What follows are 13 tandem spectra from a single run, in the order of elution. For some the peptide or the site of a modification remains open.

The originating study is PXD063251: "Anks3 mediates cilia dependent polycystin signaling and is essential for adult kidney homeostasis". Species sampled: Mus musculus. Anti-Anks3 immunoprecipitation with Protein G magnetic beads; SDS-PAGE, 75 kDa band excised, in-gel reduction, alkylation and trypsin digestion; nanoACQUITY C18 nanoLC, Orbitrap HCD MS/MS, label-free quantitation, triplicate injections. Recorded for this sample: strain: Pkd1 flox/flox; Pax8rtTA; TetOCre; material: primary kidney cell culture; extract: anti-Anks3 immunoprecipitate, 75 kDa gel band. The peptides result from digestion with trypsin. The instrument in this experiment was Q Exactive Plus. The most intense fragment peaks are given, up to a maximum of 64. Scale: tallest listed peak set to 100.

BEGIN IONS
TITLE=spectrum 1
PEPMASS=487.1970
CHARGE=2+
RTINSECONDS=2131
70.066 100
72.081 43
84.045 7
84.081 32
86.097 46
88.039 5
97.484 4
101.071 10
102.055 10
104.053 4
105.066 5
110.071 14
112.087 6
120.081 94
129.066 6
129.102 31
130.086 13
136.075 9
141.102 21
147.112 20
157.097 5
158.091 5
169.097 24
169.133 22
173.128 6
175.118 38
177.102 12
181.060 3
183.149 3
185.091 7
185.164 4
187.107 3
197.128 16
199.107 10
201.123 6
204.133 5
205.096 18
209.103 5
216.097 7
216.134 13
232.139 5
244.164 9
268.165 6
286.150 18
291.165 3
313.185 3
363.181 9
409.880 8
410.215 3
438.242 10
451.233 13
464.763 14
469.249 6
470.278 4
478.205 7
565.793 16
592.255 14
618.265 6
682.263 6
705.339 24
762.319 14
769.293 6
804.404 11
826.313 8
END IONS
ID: FGSGM(+15.99)N(+0.98)MGR [95%]
Peak annotations: imm. F = 120.081; y(1) = 175.118; b(2) = 205.096; y(8)-CH4SO = 762.319; a(2) = 177.102; y(3) = 363.181; y(8) = 826.313; y(4) = 478.205; imm. R-NH3 = 112.087; y(6) = 682.263; y(7) = 769.293; y(6)-CH4SO = 618.265; y(1)-NH3 = 158.091; y(2) = 232.139; imm. M = 104.053

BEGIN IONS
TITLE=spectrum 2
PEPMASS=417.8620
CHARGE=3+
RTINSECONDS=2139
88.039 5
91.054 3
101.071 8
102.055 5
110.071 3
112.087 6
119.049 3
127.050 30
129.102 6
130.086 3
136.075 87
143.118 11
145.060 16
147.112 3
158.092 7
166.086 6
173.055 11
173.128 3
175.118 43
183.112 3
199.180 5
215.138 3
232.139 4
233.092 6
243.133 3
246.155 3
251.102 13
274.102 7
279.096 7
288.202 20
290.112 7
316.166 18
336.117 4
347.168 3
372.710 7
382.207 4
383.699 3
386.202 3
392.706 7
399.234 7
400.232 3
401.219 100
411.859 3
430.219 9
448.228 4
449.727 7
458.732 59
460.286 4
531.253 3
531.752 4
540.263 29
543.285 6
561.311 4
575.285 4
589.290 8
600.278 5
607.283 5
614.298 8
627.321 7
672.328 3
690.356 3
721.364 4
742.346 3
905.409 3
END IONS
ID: unknown

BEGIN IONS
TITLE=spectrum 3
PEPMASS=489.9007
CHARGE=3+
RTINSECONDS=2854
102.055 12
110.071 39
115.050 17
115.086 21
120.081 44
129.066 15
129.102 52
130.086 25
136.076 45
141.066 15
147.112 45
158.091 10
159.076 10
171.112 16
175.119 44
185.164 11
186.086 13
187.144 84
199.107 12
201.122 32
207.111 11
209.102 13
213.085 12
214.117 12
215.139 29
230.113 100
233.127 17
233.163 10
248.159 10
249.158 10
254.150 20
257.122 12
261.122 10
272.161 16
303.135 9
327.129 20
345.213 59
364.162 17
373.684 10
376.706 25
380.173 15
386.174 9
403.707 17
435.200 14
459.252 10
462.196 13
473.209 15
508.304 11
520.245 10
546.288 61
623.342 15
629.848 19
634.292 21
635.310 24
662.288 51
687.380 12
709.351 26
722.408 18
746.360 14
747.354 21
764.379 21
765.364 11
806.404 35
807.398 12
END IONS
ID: GGN(+0.98)RFEPYSNPTK [90%]
Peak annotations: y(5) = 546.288; y(3) = 345.213; y(1)-H2O = 129.102; b(6) = 662.288; y(1) = 147.112; imm. Y = 136.076; imm. F = 120.081; y(7) = 806.404; y(6) = 709.351; y(1)-NH3 = 130.086; a(6) = 634.292; b(2) = 115.050; y(7)²⁺ = 403.707; b(7)²⁺ = 380.173; internal PYSN = 462.196; imm. E = 102.055; y(4) = 459.252; y(2) = 248.159; b(4) = 386.174

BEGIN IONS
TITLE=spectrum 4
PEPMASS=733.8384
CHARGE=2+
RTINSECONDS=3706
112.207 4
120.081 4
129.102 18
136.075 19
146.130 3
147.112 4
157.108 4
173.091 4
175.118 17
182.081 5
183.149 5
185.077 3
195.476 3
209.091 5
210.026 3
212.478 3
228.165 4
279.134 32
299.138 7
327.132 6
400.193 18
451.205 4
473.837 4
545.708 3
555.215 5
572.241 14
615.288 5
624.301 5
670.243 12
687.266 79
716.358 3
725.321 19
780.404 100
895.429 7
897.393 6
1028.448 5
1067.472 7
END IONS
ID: RQN(+0.98)GDDPLMTYR [98%]
Peak annotations: y(6) = 780.404; b(6) = 687.266; imm. Y = 136.075; p-NH3²⁺ = 725.321; b(3) = 400.193; y(1) = 175.118; b(5) = 572.241; b(6)-NH3 = 670.243; y(9) = 1067.472; y(7) = 895.429; b(8) = 897.393; b(5)-NH3 = 555.215; b(9) = 1028.448; y(1)-H2O = 157.108

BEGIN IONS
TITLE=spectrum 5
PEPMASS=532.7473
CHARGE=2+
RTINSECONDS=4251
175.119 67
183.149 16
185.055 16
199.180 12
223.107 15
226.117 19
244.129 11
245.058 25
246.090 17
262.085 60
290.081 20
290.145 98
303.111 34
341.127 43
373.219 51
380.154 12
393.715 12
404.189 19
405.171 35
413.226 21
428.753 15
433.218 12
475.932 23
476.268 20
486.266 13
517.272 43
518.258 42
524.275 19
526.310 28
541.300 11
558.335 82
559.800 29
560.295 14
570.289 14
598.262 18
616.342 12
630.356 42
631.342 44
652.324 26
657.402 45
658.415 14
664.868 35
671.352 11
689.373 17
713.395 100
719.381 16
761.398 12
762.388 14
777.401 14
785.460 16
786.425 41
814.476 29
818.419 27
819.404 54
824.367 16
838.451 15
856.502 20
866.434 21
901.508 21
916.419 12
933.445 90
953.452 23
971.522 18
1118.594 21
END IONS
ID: MNGMLLN(+0.98)DR [98%]
Peak annotations: y(2) = 290.145; y(8) = 933.445; y(1) = 175.119; y(7) = 819.404; y(5) = 631.342; y(4) = 518.258; y(3) = 405.171; b(3) = 303.111; b(2) = 246.090; y(6) = 762.388; y(8)-NH3 = 916.419

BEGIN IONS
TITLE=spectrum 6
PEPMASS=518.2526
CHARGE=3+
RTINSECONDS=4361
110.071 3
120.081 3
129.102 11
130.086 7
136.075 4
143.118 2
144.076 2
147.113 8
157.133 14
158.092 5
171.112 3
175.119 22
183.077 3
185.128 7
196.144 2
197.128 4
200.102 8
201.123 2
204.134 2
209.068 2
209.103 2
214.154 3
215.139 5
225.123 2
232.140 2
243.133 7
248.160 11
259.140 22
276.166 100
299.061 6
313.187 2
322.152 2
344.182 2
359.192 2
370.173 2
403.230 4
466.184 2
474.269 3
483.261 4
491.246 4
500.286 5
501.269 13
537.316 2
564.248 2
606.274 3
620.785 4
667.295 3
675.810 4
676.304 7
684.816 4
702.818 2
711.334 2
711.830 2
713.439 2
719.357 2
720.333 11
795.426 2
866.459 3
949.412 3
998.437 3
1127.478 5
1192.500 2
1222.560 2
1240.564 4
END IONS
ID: IAQLEEQLDNETK, carrying a sodium ion in place of a proton (+21.982 Da) at an undetermined site [90%]
Peak annotations: a(2) = 157.133; y(12)²⁺ = 720.333; y(2) = 248.160; y(1)-H2O = 129.102; y(1) = 147.113; y(11)-NH3²⁺ = 676.304; b(2) = 185.128; y(1)-NH3 = 130.086; y(9) = 1127.478; y(11)-H2O²⁺ = 675.810; y(4) = 491.246; y(10)²⁺ = 620.785; y(10) = 1240.564; y(11)²⁺ = 684.816; y(5) = 606.274; y(8) = 998.437; b(3) = 313.187; y(3)-H2O = 359.192; y(12)-H2O²⁺ 13C = 711.830; y(6) = 719.357; y(9)²⁺ = 564.248; y(10)-H2O = 1222.560; y(12)-H2O²⁺ = 711.334

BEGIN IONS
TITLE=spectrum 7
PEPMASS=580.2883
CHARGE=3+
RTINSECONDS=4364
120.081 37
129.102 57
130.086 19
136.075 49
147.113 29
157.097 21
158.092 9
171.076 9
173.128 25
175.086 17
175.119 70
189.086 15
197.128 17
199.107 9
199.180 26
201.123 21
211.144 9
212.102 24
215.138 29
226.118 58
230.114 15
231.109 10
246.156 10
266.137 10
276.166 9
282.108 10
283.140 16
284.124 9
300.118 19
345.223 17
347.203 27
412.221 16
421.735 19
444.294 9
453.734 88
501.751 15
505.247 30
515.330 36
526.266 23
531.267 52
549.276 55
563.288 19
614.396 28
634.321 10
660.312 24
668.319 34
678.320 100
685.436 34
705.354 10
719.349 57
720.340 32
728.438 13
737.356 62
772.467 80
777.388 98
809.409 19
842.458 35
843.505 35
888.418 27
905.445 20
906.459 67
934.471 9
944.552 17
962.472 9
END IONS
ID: TPNVGGPGGPQVEW(+15.99)TAR [90%]
Peak annotations: y(5) = 678.320; y(6) = 777.388; y(1) = 175.119; b(9) = 737.356; b(9)-H2O = 719.349; y(4) = 549.276; y(4)-H2O = 531.267; y(3) = 347.203; y(7)-NH3 = 888.418; internal GGP = 212.102; y(5)-H2O = 660.312; b(6) = 526.266; y(7) = 905.445; b(4) = 412.221; internal GPQ = 283.140; y(8)²⁺ = 501.751; y(4)-H2O²⁺ = 266.137; y(2) = 246.156; b(2) = 199.107; a(11) = 934.471; b(11) = 962.472; y(1)-NH3 = 158.092

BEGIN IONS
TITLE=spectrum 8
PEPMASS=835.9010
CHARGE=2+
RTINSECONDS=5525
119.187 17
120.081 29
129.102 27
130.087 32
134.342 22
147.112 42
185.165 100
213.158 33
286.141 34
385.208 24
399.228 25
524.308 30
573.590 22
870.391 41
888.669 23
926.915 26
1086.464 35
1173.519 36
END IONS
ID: not identified

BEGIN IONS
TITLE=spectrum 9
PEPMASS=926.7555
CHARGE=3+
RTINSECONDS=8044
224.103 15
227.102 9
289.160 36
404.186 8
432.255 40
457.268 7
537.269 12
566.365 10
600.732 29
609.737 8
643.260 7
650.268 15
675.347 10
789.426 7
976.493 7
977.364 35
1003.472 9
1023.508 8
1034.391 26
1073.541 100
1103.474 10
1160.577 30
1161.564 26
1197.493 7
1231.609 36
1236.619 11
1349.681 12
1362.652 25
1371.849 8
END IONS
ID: SM(+15.99)DHFDDIGPSVVMASPGMIQN(+0.98)GLSR [90%]
Peak annotations: y(10) = 1073.541; y(4) = 432.255; y(12) = 1231.609; b(8) = 977.364; y(11) = 1160.577; b(11)-H2O²⁺ = 600.732; b(9) = 1034.391; y(13) = 1362.652; b(12)-H2O²⁺ = 650.268; y(10)²⁺ = 537.269; y(6) = 675.347; b(11)²⁺ = 609.737; y(9) = 976.493

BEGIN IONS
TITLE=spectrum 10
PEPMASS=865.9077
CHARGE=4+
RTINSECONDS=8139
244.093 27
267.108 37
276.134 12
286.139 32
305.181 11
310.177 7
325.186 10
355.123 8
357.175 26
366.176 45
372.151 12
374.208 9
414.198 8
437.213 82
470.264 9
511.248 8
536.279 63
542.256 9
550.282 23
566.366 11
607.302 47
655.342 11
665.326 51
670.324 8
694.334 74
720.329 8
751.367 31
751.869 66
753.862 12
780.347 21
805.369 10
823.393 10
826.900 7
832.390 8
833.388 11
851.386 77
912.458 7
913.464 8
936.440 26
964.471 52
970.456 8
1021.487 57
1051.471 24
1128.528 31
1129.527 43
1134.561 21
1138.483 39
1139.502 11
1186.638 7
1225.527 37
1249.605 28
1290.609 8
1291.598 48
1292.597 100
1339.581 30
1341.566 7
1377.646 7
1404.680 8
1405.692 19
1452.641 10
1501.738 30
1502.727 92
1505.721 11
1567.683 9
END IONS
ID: (+43.01)-SHVAVENALGLDQQFAGLDLNSSDNQSGGSTASK [35%] / other [65%]
Peak annotations: b(8) = 851.386; y(8) = 694.334; b(10) = 1021.487; b(9) = 964.471; y(7) = 607.302; y(12) = 1138.483; y(13) = 1225.527; internal GLD = 286.139; y(14) = 1339.581; b(12) = 1249.605; internal LDQ = 357.175; y(10) = 936.440; y(11) = 1051.471; y(6) = 550.282; b(7) = 780.347; internal DQQ = 372.151; internal FAG = 276.134; b(8)-H2O = 833.388; b(14) = 1505.721; y(3) = 305.181; y(9)-NH3 = 805.369; y(15) = 1452.641; y(16) = 1567.683; y(17)-NH3²⁺ = 832.390; b(10)²⁺ = 511.248; internal AVEN = 414.198; b(13) = 1377.646; b(15)²⁺ = 826.900

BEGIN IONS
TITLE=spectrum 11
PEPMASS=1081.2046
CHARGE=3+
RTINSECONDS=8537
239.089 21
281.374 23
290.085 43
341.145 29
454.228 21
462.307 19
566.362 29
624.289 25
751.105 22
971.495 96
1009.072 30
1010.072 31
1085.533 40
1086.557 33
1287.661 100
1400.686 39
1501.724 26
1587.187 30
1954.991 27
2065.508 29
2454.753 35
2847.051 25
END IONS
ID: MQHLNPDPQLIPDQITTDVNPE(+14.02)C(+57.02)LVSPR [30%] / other [70%]
Peak annotations: b(11) = 1287.661; y(8) = 971.495; y(9) = 1085.533; y(12) = 1400.686; internal DPQ = 341.145; y(17) = 1954.991; y(13) = 1501.724; b(5) = 624.289; internal DPQL = 454.228

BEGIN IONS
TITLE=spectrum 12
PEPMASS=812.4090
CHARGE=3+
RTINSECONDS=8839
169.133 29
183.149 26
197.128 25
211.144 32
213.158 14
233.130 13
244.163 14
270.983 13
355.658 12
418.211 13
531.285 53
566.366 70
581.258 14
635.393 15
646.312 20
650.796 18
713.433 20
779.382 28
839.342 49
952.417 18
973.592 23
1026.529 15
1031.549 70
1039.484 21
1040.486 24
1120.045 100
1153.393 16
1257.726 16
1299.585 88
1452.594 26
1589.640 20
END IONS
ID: no reliable match

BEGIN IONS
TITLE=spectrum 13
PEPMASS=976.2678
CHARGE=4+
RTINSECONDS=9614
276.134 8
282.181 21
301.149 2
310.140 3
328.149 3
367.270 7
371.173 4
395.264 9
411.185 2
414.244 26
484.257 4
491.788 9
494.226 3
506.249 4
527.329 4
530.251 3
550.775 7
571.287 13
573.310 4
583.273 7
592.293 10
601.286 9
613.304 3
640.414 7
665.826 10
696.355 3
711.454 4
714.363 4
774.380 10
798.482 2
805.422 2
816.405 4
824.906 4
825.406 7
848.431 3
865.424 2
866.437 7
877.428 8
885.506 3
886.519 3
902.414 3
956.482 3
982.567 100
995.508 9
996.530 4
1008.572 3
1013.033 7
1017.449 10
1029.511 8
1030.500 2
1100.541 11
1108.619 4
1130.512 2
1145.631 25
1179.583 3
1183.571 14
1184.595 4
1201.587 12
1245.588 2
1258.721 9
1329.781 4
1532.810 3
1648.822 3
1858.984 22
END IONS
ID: LPC(+57.02)LSPPTYATFQATPALIPTETTALYPSSALLPAAR as its M+1 isotope [99%]
Peak annotations: y(10) = 982.567; y(4) = 414.244; y(11) = 1145.631; y(18) = 1858.984; internal PAL = 282.181; b(11)-H2O = 1183.571; b(5) = 571.287; b(11) = 1201.587; b(10) = 1100.541; y(12) = 1258.721; internal PALI = 395.264; y(10)²⁺ = 491.788; b(9) = 1029.511; internal FQ = 276.134; y(6) = 640.414; b(8) = 866.437; y(11)²⁺ = 573.310; b(4) = 484.257; y(5) = 527.329; y(7) = 711.454; b(3) = 371.173; internal PTE = 328.149; y(9) = 885.506; b(8)-H2O = 848.431; b(15) = 1648.822; internal PTE-H2O = 310.140; internal QAT = 301.149; y(8) = 798.482